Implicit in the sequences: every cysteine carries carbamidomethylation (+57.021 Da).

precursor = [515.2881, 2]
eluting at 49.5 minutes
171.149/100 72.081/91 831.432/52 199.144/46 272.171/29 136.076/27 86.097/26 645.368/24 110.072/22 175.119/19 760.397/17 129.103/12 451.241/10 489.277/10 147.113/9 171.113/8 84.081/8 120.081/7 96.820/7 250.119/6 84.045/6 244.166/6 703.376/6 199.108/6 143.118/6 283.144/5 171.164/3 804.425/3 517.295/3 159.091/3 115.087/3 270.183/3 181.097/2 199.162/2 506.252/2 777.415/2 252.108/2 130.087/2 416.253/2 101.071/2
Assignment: VVADGVNSLR
Assignment confidence: very strong
Alternatives: none
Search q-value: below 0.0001 | Observed mass: 1028.562 Da | Residues the ladder does not order: G5-V6, N7-L9
Peak assignments: [(72.08, "V immonium"), (86.10, "L/I immonium"), (143.12, "VA-28 internal"), (171.11, "VA internal"), (171.15, "a2"), (175.12, "y1"), (199.14, "b2"), (270.18, "b3"), (489.28, "y4"), (645.37, "y6"), (760.40, "y7"), (831.43, "y8")]

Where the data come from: Sample source (organism): Escherichia coli. Cleaved with trypsin. Spectra were recorded on Q Exactive Plus using HCD fragmentation.